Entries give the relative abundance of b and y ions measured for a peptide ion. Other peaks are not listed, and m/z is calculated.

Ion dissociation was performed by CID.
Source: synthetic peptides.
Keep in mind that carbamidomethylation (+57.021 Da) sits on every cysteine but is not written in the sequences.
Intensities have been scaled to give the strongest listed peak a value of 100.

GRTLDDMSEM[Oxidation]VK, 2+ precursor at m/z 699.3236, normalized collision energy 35
'214.130': 2 <b2>
'246.181': 3 <y2>
'315.178': 2 <b3>
'393.217': 9 <y3>
'395.182': 5 <b7++>
'428.183': 4 <y7++>
'428.262': 4 <b4>
'485.696': 1 <y8++>
'503.219': 2 <b9++>
'522.259': 3 <y4>
'542.238': 1 <y9++>
'543.289': 66 <b5>
'576.737': 10 <b10++>
'609.291': 8 <y5>
'626.271': 2 <b11++>
'658.315': 100 <b6>
'670.813': 1 <y11++>
'740.332': 61 <y6>
'789.356': 9 <b7>
'855.359': 48 <y7>
'876.388': 6 <b8>
'970.386': 8 <y8>
'1005.431': 22 <b9>
'1083.470': 4 <y9>
'1152.466': 15 <b10>
'1184.517': 6 <y10>
'1251.534': 23 <b11>

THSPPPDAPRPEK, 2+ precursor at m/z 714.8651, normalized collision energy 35
'239.114': 4 <b2>
'276.155': 1 <y2>
'309.156': 2 <b6++>
'326.146': 24 <b3>
'423.199': 5 <b4>
'528.765': 1 <b10++>
'529.309': 2 <y4>
'577.291': 6 <b11++>
'617.304': 4 <b6>
'626.362': 4 <y5>
'664.341': 7 <y12++>
'697.399': 100 <y6>
'732.331': 6 <b7>
'803.368': 3 <b8>
'812.426': 1 <y7>
'900.421': 7 <b9>
'909.479': 4 <y8>
'1006.532': 9 <y9>
'1103.584': 37 <y10>
'1190.616': 20 <y11>
'1282.617': 9 <b12>

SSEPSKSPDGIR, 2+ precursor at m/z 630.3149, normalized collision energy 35
'288.203': 1 <y2>
'304.114': 1 <b3>
'345.224': 44 <y3>
'352.167': 1 <b7++>
'386.719': 3 <y7++>
'401.167': 1 <b4>
'430.235': 3 <y8++>
'458.206': 1 <b9++>
'460.251': 3 <y4>
'478.762': 100 <y9++>
'486.717': 1 <b10++>
'488.199': 2 <b5>
'543.259': 4 <b11++>
'543.283': 4 <y10++>
'557.304': 33 <y5>
'586.799': 4 <y11++>
'616.294': 3 <b6>
'644.336': 38 <y6>
'703.326': 6 <b7>
'772.431': 8 <y7>
'800.378': 1 <b8>
'859.463': 7 <y8>
'915.405': 31 <b9>
'956.516': 31 <y9>
'972.427': 1 <b10>
'1085.511': 3 <b11>
'1085.559': 3 <y10>

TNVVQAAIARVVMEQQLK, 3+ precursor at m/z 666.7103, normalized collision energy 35
'216.098': 10 <b2>
'260.197': 1 <y2>
'315.166': 11 <b3>
'323.182': 1 <y5++>
'388.255': 1 <y3>
'414.235': 5 <b4>
'438.236': 1 <y7++>
'512.799': 4 <b10++>
'516.314': 1 <y4>
'542.293': 2 <b5>
'562.333': 5 <b11++>
'565.821': 4 <y9++>
'601.340': 7 <y10++>
'611.867': 3 <b12++>
'613.330': 3 <b6>
'645.357': 4 <y5>
'657.882': 9 <y11++>
'677.387': 1 <b13++>
'684.367': 1 <b7>
'693.400': 13 <y12++>
'728.919': 23 <y13++>
'741.909': 1 <b14++>
'776.397': 10 <y6>
'792.948': 70 <y14++>
'797.452': 1 <b8>
'805.938': 1 <b15++>
'842.482': 100 <y15++>
'868.489': 3 <b9>
'869.967': 3 <b16++>
'875.466': 4 <y7>
'892.017': 63 <y16++>
'926.509': 2 <b17++>
'949.038': 2 <y17++>
'974.534': 2 <y8>
'1024.590': 1 <b10>
'1123.658': 1 <b11>
'1130.635': 1 <y9>
'1201.672': 1 <y10>
'1222.727': 1 <b12>
'1314.756': 1 <y11>
'1353.767': 1 <b13>
'1385.793': 1 <y12>
'1456.830': 1 <y13>
'1482.810': 1 <b14>
'1610.868': 1 <b15>

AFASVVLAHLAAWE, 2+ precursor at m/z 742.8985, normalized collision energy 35
'219.113': 1 <b2>
'290.150': 1 <b3>
'334.140': 22 <y2>
'377.182': 1 <b4>
'399.201': 1 <y7++>
'405.177': 13 <y3>
'476.214': 4 <y4>
'476.250': 4 <b5>
'505.277': 1 <y9++>
'505.295': 1 <b10++>
'540.814': 6 <b11++>
'554.811': 1 <y10++>
'575.319': 3 <b6>
'576.332': 15 <b12++>
'589.298': 2 <y5>
'598.327': 1 <y11++>
'633.846': 11 <y12++>
'669.372': 100 <b13++>
'688.403': 3 <b7>
'707.380': 1 <y13++>
'726.357': 5 <y6>
'759.440': 1 <b8>
'797.394': 6 <y7>
'896.499': 3 <b9>
'910.478': 5 <y8>
'1009.547': 12 <y9>
'1009.583': 12 <b10>
'1080.620': 52 <b11>
'1108.615': 1 <y10>
'1151.657': 87 <b12>
'1195.647': 1 <y11>
'1266.684': 1 <y12>
'1337.736': 3 <b13>

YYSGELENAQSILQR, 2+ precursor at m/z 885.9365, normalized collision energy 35
'303.178': 15 <y2>
'327.134': 5 <b2>
'408.240': 1 <y7++>
'414.166': 5 <b3>
'416.262': 81 <y3>
'465.262': 1 <y8++>
'471.187': 2 <b4>
'529.346': 30 <y4>
'586.325': 3 <y10++>
'600.230': 11 <b5>
'616.378': 100 <y5>
'650.846': 2 <y11++>
'679.357': 8 <y12++>
'713.314': 24 <b6>
'722.873': 55 <y13++>
'744.436': 74 <y6>
'804.405': 8 <y14++>
'815.473': 50 <y7>
'842.357': 25 <b7>
'929.516': 97 <y8>
'956.400': 11 <b8>
'1027.437': 22 <b9>
'1058.559': 93 <y9>
'1155.495': 32 <b10>
'1171.643': 71 <y10>
'1242.527': 9 <b11>
'1300.686': 10 <y11>
'1355.611': 24 <b12>
'1357.707': 20 <y12>
'1444.739': 29 <y13>
'1468.695': 12 <b13>
'1596.754': 12 <b14>
'1607.802': 1 <y14>

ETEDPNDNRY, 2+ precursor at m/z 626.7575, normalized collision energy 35
'182.081': 2 <y1>
'231.098': 2 <b2>
'338.182': 17 <y2>
'341.151': 1 <y5++>
'360.140': 3 <b3>
'389.678': 65 <y6++>
'447.191': 25 <y7++>
'452.225': 17 <y3>
'475.167': 11 <b4>
'511.712': 6 <y8++>
'536.221': 18 <b9++>
'562.236': 4 <y9++>
'567.252': 39 <y4>
'681.295': 9 <y5>
'686.263': 6 <b6>
'778.348': 100 <y6>
'801.290': 5 <b7>
'893.375': 28 <y7>
'915.333': 2 <b8>
'1022.417': 9 <y8>
'1071.434': 1 <b9>
'1123.465': 1 <y9>

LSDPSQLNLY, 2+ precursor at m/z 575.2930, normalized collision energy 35
'182.081': 31 <y1>
'201.123': 21 <b2>
'295.165': 11 <y2>
'316.150': 1 <b3>
'409.208': 1 <y3>
'413.203': 1 <b4>
'500.235': 3 <b5>
'522.292': 1 <y4>
'650.351': 1 <y5>
'737.383': 1 <y6>
'741.378': 1 <b7>
'855.421': 13 <b8>
'949.463': 100 <y8>
'968.505': 88 <b9>
'1036.495': 1 <y9>

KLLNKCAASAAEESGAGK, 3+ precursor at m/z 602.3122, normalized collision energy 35
'204.134': 6 <y2>
'235.160': 1 <b4++>
'242.186': 5 <b2>
'275.171': 3 <y3>
'299.208': 2 <b5++>
'332.193': 6 <y4>
'339.159': 5 <y7++>
'355.270': 13 <b3>
'374.677': 3 <y8++>
'379.223': 4 <b6++>
'410.196': 4 <y9++>
'414.742': 7 <b7++>
'419.225': 18 <y5>
'450.260': 21 <b8++>
'469.313': 8 <b4>
'489.230': 7 <y11++>
'493.776': 17 <b9++>
'524.749': 9 <y12++>
'529.295': 41 <b10++>
'548.267': 38 <y6>
'564.813': 27 <b11++>
'597.408': 4 <b5>
'604.764': 1 <y13++>
'629.335': 17 <b12++>
'668.812': 7 <y14++>
'677.310': 51 <y7>
'693.856': 14 <b13++>
'725.833': 9 <y15++>
'737.372': 8 <b14++>
'748.347': 77 <y8>
'757.439': 4 <b6>
'782.375': 70 <y16++>
'801.401': 10 <b16++>
'819.384': 39 <y9>
'828.476': 8 <b7>
'829.912': 18 <b17++>
'838.917': 100 <y17++>
'899.513': 11 <b8>
'906.416': 47 <y10>
'977.453': 15 <y11>
'986.545': 2 <b9>
'1048.491': 6 <y12>
'1057.582': 6 <b10>
'1128.619': 1 <b11>
'1208.521': 4 <y13>
'1336.616': 1 <y14>
'1450.659': 1 <y15>
'1473.737': 1 <b14>

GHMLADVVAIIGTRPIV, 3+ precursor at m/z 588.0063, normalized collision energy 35
'195.088': 1 <b2>
'220.110': 1 <b4++>
'231.170': 1 <y2>
'293.190': 1 <y5++>
'313.142': 1 <b6++>
'326.128': 1 <b3>
'328.223': 28 <y3>
'378.242': 3 <y7++>
'412.210': 3 <b8++>
'434.784': 2 <y8++>
'439.212': 1 <b4>
'447.729': 14 <b9++>
'470.303': 2 <y9++>
'484.324': 14 <y4>
'504.271': 43 <b10++>
'510.249': 1 <b5>
'560.813': 72 <b11++>
'569.371': 5 <y11++>
'585.372': 1 <y5>
'625.276': 6 <b6>
'639.847': 20 <b13++>
'642.393': 64 <y6>
'662.403': 1 <y13++>
'717.898': 100 <b14++>
'718.945': 24 <y14++>
'724.345': 2 <b7>
'755.477': 13 <y7>
'766.424': 2 <b15++>
'784.466': 1 <y15++>
'822.966': 18 <b16++>
'823.413': 18 <b8>
'868.561': 2 <y8>
'894.450': 9 <b9>
'939.599': 1 <y9>
'1007.534': 11 <b10>
'1038.667': 1 <y10>
'1120.618': 1 <b11>
'1137.735': 1 <y11>
'1177.640': 1 <b12>
'1434.789': 1 <b14>
'1436.884': 1 <y14>

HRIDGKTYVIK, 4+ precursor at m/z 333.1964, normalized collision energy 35
'98.727': 1 <b2+++>
'136.422': 7 <b3+++>
'147.113': 32 <y1>
'174.764': 1 <b4+++>
'180.136': 1 <y3++>
'193.771': 1 <b5+++>
'204.129': 1 <b3++>
'236.470': 2 <b6+++>
'251.162': 1 <y6+++>
'260.197': 19 <y2>
'261.643': 41 <b4++>
'261.668': 41 <y4++>
'270.152': 9 <b7+++>
'270.169': 9 <y7+++>
'290.154': 5 <b5++>
'294.167': 5 <b2>
'308.511': 1 <y8+++>
'312.192': 6 <y5++>
'324.507': 24 <b8+++>
'346.206': 3 <y9+++>
'354.201': 100 <b6++>
'357.530': 14 <b9+++>
'359.265': 31 <y3>
'376.239': 1 <y6++>
'395.224': 29 <b10+++>
'398.240': 5 <y10+++>
'404.725': 19 <b7++>
'404.750': 19 <y7++>
'407.251': 2 <b3>
'462.263': 4 <y8++>
'486.257': 8 <b8++>
'518.805': 3 <y9++>
'522.278': 35 <b4>
'522.329': 35 <y4>
'535.791': 19 <b9++>
'579.300': 4 <b5>
'592.333': 1 <b10++>
'623.376': 3 <y5>
'707.395': 1 <b6>
'808.442': 1 <b7>
'808.493': 1 <y7>

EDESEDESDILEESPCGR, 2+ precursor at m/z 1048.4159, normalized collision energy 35
'374.119': 1 <b3>
'392.171': 1 <y3>
'461.151': 2 <b4>
'489.224': 55 <y4>
'576.256': 85 <y5>
'588.272': 1 <y10++>
'590.194': 3 <b5>
'631.788': 1 <y11++>
'696.309': 1 <y12++>
'705.221': 50 <b6>
'705.298': 50 <y6>
'753.822': 1 <y13++>
'818.344': 3 <y14++>
'834.264': 100 <b7>
'834.341': 100 <y7>
'861.860': 4 <y15++>
'921.296': 6 <b8>
'926.381': 5 <y16++>
'947.425': 87 <y8>
'1036.323': 10 <b9>
'1060.509': 17 <y9>
'1149.407': 32 <b10>
'1175.536': 20 <y10>
'1262.491': 59 <b11>
'1262.568': 59 <y11>
'1391.533': 32 <b12>
'1391.611': 32 <y12>
'1506.638': 16 <y13>
'1520.576': 36 <b13>
'1607.608': 24 <b14>
'1635.680': 3 <y14>
'1704.661': 1 <b15>
'1722.712': 2 <y15>
'1864.691': 2 <b16>
'1921.713': 1 <b17>
'1966.782': 1 <y17>

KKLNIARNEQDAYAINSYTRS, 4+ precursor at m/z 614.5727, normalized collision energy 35
'182.103': 1 <y3++>
'257.197': 1 <b2>
'262.151': 2 <y2>
'263.635': 1 <y4++>
'299.208': 1 <b5++>
'307.151': 1 <y5++>
'313.535': 1 <b8+++>
'334.726': 1 <b6++>
'356.549': 2 <b9+++>
'363.199': 10 <y3>
'364.172': 8 <y6++>
'370.281': 1 <b3>
'399.235': 1 <b10+++>
'412.777': 3 <b7++>
'420.714': 5 <y7++>
'437.577': 1 <b11+++>
'461.256': 5 <b12+++>
'484.324': 4 <b4>
'515.611': 13 <b13+++>
'526.262': 21 <y4>
'534.320': 4 <b9++>
'537.764': 3 <y9++>
'539.290': 55 <b14+++>
'573.283': 6 <y10++>
'596.615': 27 <y15+++>
'597.408': 15 <b5>
'598.349': 5 <b10++>
'620.294': 1 <y16+++>
'630.796': 1 <y11++>
'655.862': 4 <b11++>
'668.445': 1 <b6>
'691.381': 17 <b12++>
'696.003': 1 <y18+++>
'698.364': 18 <b18+++>
'727.337': 30 <y6>
'732.047': 13 <b19+++>
'759.347': 1 <y13++>
'772.913': 27 <b13++>
'776.396': 5 <y20+++>
'784.080': 40 <b20+++>
'808.431': 100 <b14++>
'816.368': 1 <y14++>
'824.547': 4 <b7>
'840.421': 8 <y7>
'864.973': 38 <b15++>
'894.419': 2 <y15++>
'911.458': 2 <y8>
'921.995': 9 <b16++>
'929.938': 1 <y16++>
'938.589': 1 <b8>
'965.511': 2 <b17++>
'986.480': 2 <y17++>
'1043.501': 1 <y18++>
'1047.042': 1 <b18++>
'1067.632': 1 <b9>
'1074.521': 1 <y9>
'1145.559': 1 <y10>
'1175.617': 1 <b20++>

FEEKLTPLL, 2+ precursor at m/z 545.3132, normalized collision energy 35
'245.186': 12 <y2>
'277.118': 36 <b2>
'324.174': 2 <b5++>
'342.239': 74 <y3>
'406.161': 8 <b3>
'407.258': 1 <y7++>
'423.224': 18 <b7++>
'443.286': 23 <y4>
'479.766': 100 <b8++>
'534.256': 8 <b4>
'556.370': 2 <y5>
'647.340': 20 <b5>
'684.465': 9 <y6>
'748.388': 88 <b6>
'813.508': 77 <y7>
'845.440': 14 <b7>
'942.551': 6 <y8>
'958.524': 36 <b8>